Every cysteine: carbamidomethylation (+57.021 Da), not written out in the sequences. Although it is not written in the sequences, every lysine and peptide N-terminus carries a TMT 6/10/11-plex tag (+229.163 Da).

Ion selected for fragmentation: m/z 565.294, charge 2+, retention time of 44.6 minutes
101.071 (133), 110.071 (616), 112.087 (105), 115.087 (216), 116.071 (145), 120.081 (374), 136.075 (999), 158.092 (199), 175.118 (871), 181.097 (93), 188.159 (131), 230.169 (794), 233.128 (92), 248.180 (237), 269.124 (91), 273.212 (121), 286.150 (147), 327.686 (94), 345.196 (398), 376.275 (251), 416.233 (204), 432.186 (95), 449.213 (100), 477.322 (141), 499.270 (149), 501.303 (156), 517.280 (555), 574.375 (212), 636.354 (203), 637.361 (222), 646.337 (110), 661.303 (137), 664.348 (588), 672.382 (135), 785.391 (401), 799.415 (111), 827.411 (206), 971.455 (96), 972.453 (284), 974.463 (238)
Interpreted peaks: 175.118 = y1 +R, 785.391 = y6, 345.196 = b1 +D, 416.233 = b2 +A, 517.280 = b3 +T, 664.348 = b4 +F, 827.411 = b5 +Y, 158.092 = y1-NH3, 286.150 = y2-NH3, 449.213 = y3-NH3, 499.270 = b3-H2O, 646.337 = b4-H2O, 636.354 = a4, 799.415 = a5, 101.071 = immonium Q, 112.087 = immonium R-NH3, 120.081 = immonium F, 136.075 = immonium Y, 230.169 = whole tag
Leading candidate: DATFYQR (0.99)
Modified residues: only the fixed ones; Theoretical neutral mass: 1128.5767 Da; Matched intensity: 64%; Backbone bonds with an ion: 6 of 6; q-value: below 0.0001; Protein: Protein KRI1 homolog (Kri1, Q8VDQ9); Protein positions: 84-90; Species: Mus musculus; Precursor neutral mass: 1128.573 Da; Residues the ladder does not order: none

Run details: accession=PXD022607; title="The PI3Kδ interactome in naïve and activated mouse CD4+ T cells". Sampled organism(s): Mus musculus. Proteins were cut into peptides with trypsin. Acquisition: HCD on Q Exactive Plus.